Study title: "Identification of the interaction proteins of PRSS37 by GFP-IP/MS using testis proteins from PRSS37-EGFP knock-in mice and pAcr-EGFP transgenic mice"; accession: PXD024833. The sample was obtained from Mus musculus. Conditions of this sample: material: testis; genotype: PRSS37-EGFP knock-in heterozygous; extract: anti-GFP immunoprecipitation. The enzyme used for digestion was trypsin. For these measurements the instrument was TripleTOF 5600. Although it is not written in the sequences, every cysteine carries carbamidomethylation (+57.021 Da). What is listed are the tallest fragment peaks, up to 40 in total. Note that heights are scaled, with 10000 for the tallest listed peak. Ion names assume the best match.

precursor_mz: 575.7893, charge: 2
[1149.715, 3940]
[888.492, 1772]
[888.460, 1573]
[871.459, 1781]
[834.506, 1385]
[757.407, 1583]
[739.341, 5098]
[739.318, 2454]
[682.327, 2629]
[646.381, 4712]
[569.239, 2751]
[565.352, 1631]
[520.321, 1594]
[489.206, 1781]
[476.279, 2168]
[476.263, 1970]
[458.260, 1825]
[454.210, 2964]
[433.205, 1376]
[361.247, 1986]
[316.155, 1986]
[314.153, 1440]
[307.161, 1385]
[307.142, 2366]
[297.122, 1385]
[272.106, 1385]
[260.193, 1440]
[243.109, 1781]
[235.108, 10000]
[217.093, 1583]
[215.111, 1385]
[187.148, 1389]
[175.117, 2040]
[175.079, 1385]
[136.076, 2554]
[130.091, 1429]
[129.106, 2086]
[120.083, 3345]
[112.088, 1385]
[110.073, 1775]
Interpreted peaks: imm F 120.083 | a2 235.108 | y2 260.193 | int VDT 316.155 | y3 361.247 | y4-H2O 458.260 | y4 476.279 | y6 646.381 | y7-NH3 757.407 | y8-NH3 871.459 | y8 888.492
Leading candidate: DFNQAVDTLK
Probability: 99%
Close rivals: none in contention
Chemical formula: C50H79N13O18
Error: -2.2 ppm
Matched intensity: 36%
Bonds covered: 5 of 9